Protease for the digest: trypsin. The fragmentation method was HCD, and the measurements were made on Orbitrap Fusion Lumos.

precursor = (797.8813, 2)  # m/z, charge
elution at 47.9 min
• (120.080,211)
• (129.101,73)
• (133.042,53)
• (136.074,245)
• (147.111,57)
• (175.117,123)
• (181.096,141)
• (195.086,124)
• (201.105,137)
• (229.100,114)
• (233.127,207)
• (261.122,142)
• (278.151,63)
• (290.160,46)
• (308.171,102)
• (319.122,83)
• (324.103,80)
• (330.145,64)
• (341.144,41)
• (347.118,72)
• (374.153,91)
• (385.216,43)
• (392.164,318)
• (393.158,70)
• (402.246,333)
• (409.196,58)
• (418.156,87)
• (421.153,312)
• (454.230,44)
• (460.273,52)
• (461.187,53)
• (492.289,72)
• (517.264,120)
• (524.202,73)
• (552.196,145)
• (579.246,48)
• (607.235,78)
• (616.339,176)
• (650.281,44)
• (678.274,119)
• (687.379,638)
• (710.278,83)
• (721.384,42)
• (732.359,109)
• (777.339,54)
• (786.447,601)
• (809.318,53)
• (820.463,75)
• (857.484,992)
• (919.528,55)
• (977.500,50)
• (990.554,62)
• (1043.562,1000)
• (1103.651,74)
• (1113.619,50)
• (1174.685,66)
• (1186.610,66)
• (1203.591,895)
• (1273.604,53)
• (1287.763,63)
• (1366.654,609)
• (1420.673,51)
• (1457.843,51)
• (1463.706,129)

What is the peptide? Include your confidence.
MPYC[Carbamidomethyl]WAVAVDNLR
Assignment confidence: confident

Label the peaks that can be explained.
y1 (175.117); y3 (402.246); y5 (616.339); y6 (687.379); y7 (786.447); y8 (857.484); y9 (1043.562); y10 (1203.591); y11 (1366.654); y12 (1463.706); y12(2+) (732.359); b2 (229.100); b3 (392.164); b4 (552.196); b6 (809.318); y3-NH3 (385.216); b3-H2O (374.153); a2 (201.105); a4 (524.202); int(PY-CO) (233.127); int(PY) (261.122); int(C[Carbamidomethyl]W-CO) (319.122); int(YC[Carbamidomethyl]) (324.103); int(C[Carbamidomethyl]W) (347.118); int(C[Carbamidomethyl]WA) (418.156); int(PYC[Carbamidomethyl]) (421.153); int(PYC[Carbamidomethyl]W) (607.235); int(PYC[Carbamidomethyl]WA) (678.274); int(PYC[Carbamidomethyl]WAV) (777.339); immonium C(cam) (133.042); immonium Y (136.074)